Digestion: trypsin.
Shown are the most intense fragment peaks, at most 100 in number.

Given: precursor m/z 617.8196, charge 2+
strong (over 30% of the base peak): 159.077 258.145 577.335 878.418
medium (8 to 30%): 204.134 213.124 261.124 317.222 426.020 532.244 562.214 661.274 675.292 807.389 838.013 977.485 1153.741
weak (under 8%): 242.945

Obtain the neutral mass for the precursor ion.
(m/z − 1.00728) × 2 = 1233.625 Da.

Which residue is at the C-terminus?
Lysine (K).

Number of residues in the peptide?
A total of 12 residues.

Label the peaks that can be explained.
577.34 is y5 | 258.15 is b3 | 878.42 is y8 | 159.08 is b2 | 317.22 is y3 | 204.13 is y2 | 977.49 is y9 | 261.12 is internal PY | 807.39 is y7

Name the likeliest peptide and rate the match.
{"TGVVADDPYIGK": "secure"}

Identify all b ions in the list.
b2 and b3.

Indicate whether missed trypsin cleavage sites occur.
Missed sites: 0.

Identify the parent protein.
Neutral ceramidase (PA0845, Q9I596), residues 534 to 545.